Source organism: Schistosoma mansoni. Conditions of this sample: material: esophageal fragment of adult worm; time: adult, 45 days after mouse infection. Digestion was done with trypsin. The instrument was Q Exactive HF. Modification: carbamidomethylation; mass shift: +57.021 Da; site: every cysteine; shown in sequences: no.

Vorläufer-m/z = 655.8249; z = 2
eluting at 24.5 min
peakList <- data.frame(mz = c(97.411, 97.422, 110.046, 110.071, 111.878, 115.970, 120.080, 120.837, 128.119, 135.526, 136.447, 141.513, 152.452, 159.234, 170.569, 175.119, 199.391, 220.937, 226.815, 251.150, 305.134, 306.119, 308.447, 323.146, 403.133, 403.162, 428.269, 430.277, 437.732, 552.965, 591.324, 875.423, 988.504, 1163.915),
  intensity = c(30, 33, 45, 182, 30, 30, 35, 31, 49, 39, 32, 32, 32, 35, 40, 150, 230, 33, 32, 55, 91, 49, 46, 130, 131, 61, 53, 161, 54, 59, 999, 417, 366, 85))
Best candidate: ANHLTNDDGVVR (good, 90%)
PTMs: none; Theoretical neutral mass: 1309.6375 Da; Precursor error: -1.7 ppm; Cleavages seen: 4 of 11; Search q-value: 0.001; Measured neutral mass: 1309.635 Da
Matched peaks: y(1)+ (175.12), y(4)+ (430.28), y(8)+ (875.42), y(9)+ (988.50), b(3)+ (323.15), b(3)-H2O+ (305.13), b(3)-NH3+ (306.12), imm(H) (110.07)